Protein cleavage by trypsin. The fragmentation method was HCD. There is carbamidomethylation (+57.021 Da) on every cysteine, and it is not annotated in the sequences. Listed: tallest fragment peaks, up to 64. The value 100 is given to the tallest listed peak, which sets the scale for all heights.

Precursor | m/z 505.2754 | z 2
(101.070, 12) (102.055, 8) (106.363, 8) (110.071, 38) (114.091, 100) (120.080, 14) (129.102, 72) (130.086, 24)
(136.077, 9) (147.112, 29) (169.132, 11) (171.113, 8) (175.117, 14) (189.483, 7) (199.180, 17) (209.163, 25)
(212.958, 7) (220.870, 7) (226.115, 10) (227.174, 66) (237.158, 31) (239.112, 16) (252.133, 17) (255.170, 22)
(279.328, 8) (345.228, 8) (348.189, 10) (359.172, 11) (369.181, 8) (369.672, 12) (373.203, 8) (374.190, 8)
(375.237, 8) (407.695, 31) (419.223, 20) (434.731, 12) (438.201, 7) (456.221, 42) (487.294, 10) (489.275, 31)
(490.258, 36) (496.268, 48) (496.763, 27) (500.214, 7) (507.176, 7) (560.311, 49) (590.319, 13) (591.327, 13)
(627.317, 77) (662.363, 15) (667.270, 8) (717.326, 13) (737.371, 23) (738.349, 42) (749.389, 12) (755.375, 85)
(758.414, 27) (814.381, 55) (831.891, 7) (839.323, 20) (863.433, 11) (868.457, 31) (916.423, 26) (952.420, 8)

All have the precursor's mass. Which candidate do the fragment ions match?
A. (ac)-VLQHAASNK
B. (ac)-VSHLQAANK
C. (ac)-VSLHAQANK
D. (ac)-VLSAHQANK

A, (ac)-VLQHAASNK.

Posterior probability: 0.99
Ion assignments: 147.112 y1; 348.189 y3; 419.223 y4; 490.258 y5; 627.317 y6; 755.375 y7; 868.457 y8; 434.731 y8++; 255.170 b2; 591.327 b5; 662.363 b6; 749.389 b7; 863.433 b8; 129.102 y1-H2O; 130.086 y1-NH3; 737.371 y7-H2O; 738.349 y7-NH3; 237.158 b2-H2O; 252.133 b4-NH3++; 114.091 a1; 227.174 a2; 496.268 precursor-H2O++; 496.763 precursor-NH3++; 101.070 imm Q; 110.071 imm H